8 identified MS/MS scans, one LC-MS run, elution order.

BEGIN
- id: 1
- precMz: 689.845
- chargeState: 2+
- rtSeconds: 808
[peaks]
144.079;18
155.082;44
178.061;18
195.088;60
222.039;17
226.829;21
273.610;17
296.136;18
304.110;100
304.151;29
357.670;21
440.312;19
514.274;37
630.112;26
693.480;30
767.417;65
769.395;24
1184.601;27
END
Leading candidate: GHTSTQPGVPNQR - 90%
Protein match: Basement membrane-specific heparan sulfate proteoglycan core protein (HSPG2, A0AAA9TDR0); Protein's organism: Bos taurus; Residues the ladder does not order: G1-H2, S4-Q6, P7-V9, P10-R13
Ion assignments: y7 (767.417) | b2 (195.088) | y4 (514.274) | y11 (1184.601) | b3 (296.136)

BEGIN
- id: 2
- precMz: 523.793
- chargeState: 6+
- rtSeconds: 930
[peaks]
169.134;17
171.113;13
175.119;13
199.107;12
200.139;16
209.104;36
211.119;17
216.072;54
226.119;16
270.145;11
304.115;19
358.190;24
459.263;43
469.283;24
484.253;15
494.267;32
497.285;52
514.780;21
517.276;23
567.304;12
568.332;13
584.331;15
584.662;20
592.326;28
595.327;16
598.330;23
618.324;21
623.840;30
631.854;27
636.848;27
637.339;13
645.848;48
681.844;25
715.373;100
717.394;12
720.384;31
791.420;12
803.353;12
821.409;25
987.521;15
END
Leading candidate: ARPTATPPRPSGTPPVDKKPTAAKPTSSAPR - 90%
Protein match: Microtubule-associated protein 4 (MAP4, P36225); Protein's organism: Bos taurus; Residues the ladder does not order: A1-A5, P7-G12, P15-K19, P20-K24, S27-P30
Ion assignments: y7 (715.373) | b5 (497.285) | b13^2+ (645.848) | y12^2+ (592.326) | b13-H2O^2+ (636.848) | y7^2+ (358.190) | b6 (598.330) | y5 (517.276) | b10-NH3^2+ (514.780) | y6 (618.324) | y17^3+ M+1 (584.662) | b2-NH3 (211.119) | int AK (200.139) | b12^2+ (595.327) | y17^3+ (584.331) | b13-NH3^2+ (637.339) | y1 (175.119) | int PT-CO (171.113) | int PT (199.107) | int PTA (270.145)

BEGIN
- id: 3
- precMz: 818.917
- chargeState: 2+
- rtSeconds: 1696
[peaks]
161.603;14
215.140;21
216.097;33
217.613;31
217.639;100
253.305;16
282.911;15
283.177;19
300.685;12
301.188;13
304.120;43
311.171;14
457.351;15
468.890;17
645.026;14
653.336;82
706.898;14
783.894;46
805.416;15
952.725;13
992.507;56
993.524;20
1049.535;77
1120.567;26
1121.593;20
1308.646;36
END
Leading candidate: AGSISTAGPELPGAGHSK - 90%
Protein match: AHNAK nucleoprotein (AHNAK, A0A3Q1NE82); Protein's organism: Bos taurus; Residues the ladder does not order: A1-S3, S5-T6, P9-L11, P12-K18
Ion assignments: y7 (653.336) | y11 (1049.535) | y10 (992.507) | y14 (1308.646) | b3 (216.097) | y12 (1120.567) | b4-H2O (311.171)

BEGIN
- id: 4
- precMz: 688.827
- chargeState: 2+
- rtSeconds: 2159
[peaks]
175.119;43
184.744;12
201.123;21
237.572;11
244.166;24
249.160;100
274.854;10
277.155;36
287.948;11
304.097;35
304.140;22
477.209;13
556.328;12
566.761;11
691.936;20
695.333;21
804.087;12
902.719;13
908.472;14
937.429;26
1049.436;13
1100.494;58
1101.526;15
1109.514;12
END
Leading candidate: YIYNQEEYVR - 90%
Residues the ladder does not order: Y1-I2, N4-Q5, E6-V9
Ion assignments: a2 (249.160) | y8 (1100.494) | y1 (175.119) | b2 (277.155) | y7 (937.429) | y5 (695.333)

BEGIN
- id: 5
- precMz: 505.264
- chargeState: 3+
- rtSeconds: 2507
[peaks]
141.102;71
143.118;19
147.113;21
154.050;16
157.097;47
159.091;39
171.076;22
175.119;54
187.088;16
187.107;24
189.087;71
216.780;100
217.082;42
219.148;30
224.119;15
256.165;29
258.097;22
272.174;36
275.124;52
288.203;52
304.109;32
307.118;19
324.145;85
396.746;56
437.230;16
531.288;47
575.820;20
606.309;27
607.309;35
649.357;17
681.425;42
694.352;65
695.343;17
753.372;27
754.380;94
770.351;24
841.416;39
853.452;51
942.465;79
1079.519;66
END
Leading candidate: SEFGSVDGPLPRPR - 90%
Protein match: Transport and Golgi organization protein 1 homolog (MIA3, Q0VC16); Protein's organism: Bos taurus; Residues the ladder does not order: S1-E2, G4-D7, G8-R12
Ion assignments: a2 (189.087) | y7^2+ (396.746) | y1 (175.119) | b2 (217.082) | y2 (272.174) | y11^2+ (575.820) | y12^2+ (649.357)

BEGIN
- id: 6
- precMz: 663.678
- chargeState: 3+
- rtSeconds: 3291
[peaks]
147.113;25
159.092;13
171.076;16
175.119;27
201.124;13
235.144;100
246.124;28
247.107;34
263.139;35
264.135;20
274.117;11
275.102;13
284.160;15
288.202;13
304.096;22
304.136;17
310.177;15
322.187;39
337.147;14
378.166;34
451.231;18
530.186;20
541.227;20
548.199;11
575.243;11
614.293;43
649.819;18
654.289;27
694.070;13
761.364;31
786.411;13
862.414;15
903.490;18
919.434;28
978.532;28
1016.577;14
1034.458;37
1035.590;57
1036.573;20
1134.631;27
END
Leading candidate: YVDLGGSYVGPTQNHILR - 90%
Protein match: Amine oxidase [flavin-containing] B (MAOB, P56560); Protein's organism: Bos taurus; Residues the ladder does not order: Y1-V2, L4-Y8, V9-G10, P11-I16
Ion assignments: a2 (235.144) | b2 (263.139) | b3 (378.166) | y8 (978.532) | y1 (175.119) | y10 (1134.631) | y2 (288.202)

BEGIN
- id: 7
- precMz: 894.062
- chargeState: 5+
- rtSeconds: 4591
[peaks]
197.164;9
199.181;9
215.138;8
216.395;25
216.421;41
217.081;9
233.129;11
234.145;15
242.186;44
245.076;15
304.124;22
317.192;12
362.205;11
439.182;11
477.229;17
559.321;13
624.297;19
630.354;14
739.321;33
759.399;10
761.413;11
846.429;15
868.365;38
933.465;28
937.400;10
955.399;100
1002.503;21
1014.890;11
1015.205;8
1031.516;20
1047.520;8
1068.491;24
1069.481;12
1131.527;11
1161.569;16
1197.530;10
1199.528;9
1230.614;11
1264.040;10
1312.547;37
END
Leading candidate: LKPATDKDGKPLLPEAEEKPKPLSESELIDELSEDFDQSK - 90%
Residues the ladder does not order: L1-K2, P3-I29, S39-K40
Ion assignments: y8 (955.399) | b2 (242.186) | y7 (868.365) | y11 (1312.547) | y6 (739.321) | y9 (1068.491) | y5 (624.297) | y4 (477.229) | int DE (245.076) | y2 (234.145) | y3 (362.205) | y10 (1197.530) | y8-H2O (937.400) | int TD (217.081)

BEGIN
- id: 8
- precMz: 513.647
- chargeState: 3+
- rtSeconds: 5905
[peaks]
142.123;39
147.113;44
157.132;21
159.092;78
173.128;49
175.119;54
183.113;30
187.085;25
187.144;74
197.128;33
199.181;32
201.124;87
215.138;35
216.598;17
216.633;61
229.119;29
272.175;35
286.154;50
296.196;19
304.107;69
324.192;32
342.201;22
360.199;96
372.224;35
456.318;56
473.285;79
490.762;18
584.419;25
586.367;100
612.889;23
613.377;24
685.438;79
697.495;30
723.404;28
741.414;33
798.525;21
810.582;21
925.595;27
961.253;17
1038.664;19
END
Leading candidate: EVLASQLLVLIGQR - 99%
Protein match: RAB3 GTPase activating non-catalytic protein subunit 2 (RAB3GAP2, A0AAA9T768); Protein's organism: Bos taurus; Residues the ladder does not order: E1-V2, A4-L7, G12-Q13
Ion assignments: y5 (586.367) | y3 (360.199) | a2 (201.124) | y4 (473.285) | y6 (685.438) | y1 (175.119) | y2-NH3 (286.154) | b7 (741.414) | b3-H2O (324.192) | b2 (229.119) | b7-H2O (723.404) | b3 (342.201) | y7 (798.525)

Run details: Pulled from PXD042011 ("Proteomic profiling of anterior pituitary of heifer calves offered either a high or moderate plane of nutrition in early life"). Sample organism: Bos taurus. The study asks how an enhanced plane of nutrition in early life affects the anterior pituitary proteome of heifer calves. Calves were fed a high or moderate plane of nutrition from 3 to 21 weeks of age. Anterior pituitary tissue was then harvested for label-free proteomics. The digestion used trypsin. Instrument: Q Exactive HF, HCD.